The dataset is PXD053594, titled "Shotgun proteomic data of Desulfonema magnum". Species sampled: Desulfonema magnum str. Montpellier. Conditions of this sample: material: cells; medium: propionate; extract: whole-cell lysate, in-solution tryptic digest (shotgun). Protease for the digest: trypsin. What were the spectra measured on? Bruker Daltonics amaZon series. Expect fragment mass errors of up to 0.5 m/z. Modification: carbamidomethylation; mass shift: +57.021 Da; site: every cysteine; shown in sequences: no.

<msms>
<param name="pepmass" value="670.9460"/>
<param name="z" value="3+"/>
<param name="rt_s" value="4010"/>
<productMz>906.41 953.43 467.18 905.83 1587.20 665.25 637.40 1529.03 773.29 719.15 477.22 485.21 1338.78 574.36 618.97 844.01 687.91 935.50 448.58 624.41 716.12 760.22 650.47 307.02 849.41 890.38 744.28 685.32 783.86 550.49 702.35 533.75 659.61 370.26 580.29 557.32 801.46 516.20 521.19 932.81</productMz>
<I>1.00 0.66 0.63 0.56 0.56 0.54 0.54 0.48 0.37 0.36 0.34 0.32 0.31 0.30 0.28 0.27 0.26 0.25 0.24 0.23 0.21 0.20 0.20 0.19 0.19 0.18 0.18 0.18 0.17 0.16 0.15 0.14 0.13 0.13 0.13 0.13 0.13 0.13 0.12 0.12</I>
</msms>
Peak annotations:
307.02 → y2
467.18 → y3
580.29 → y4
637.40 → y5
448.58 → y7++
953.43 → y8
477.22 → y8++
533.75 → y9++
719.15 → y12++
905.83 → y15++
574.36 → b5
687.91 → b12++
716.12 → b13++
773.29 → b14++
932.81 → b16++
557.32 → b5-NH3
844.01 → b15-H2O++
521.19 → b9-H2O++ or b9-NH3++
665.25 → parent-H2O+++
Proposed peptide: AENMKPCNIGMQGICCK
Assignment confidence: very strong
Modified residues: only the fixed ones | Formula: C79H135N25O26S5 | Mass error: -22.5 ppm | Cleavages seen: 10 of 16 | Organism: Desulfonema magnum | Neutral mass: 2009.816 Da | Order not fixed by the main ion series: A1-E2, N3-K5, P6-N8, M11-Q12